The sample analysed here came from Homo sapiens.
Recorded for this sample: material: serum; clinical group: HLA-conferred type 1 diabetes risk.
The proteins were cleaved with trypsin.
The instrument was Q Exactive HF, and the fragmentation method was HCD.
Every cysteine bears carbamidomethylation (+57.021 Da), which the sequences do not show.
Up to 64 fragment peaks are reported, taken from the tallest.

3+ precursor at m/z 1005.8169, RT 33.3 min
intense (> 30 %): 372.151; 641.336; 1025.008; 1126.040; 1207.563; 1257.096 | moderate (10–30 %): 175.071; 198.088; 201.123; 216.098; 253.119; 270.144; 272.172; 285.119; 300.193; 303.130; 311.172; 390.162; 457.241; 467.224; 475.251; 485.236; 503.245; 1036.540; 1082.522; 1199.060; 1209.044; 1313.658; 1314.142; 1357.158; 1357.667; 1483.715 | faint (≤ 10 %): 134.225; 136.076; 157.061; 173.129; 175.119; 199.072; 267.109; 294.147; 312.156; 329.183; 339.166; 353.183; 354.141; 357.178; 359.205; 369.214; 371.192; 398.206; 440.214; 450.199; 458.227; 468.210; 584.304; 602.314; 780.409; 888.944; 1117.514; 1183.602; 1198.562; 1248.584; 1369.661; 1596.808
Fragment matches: 136.076 (imm. Y), 157.061 (b2-H2O), 173.129 (internal-SL-CO), 175.071 (b2), 175.119 (y1), 198.088 (internal-SQ-H2O), 201.123 (internal-SL), 216.098 (internal-SQ), 272.172 (y2), 285.119 (b3-H2O), 300.193 (internal-SLV), 303.130 (b3), 311.172 (internal-QSL-H2O), 329.183 (internal-QSL), 359.205 (y3), 372.151 (b4-H2O), 390.162 (b4), 467.224 (internal-PGQSP), 475.251 (a5), 485.236 (b5-H2O), 503.245 (b5), 584.304 (b6-H2O), 602.314 (b6), 641.336 (y6), 780.409 (y7-NH3), 888.944 (y14²⁺), 1025.008 (y17²⁺), 1036.540 (y9-NH3), 1082.522 (y18²⁺), 1117.514 (y19-NH3²⁺), 1126.040 (y19²⁺), 1183.602 (y10-NH3), 1198.562 (y20-H2O²⁺), 1199.060 (y20-NH3²⁺), 1207.563 (y20²⁺), 1248.584 (y21-NH3²⁺), 1257.096 (y21²⁺), 1313.658 (y22²⁺), 1357.158 (y23²⁺), 1357.667 (y23²⁺ iso1), 1369.661 (y11-NH3), 1483.715 (y12-NH3), 1596.808 (y13-NH3)
Putative peptide: SSQSLVYSDGNTYLNWFQQRPGQSPR
Conf.: 0.99
Mods: none
Calculated mass: 3014.4271 Da
Precursor error: +0.6 ppm
Matched intensity: 83%
Measured neutral mass: 3014.429 Da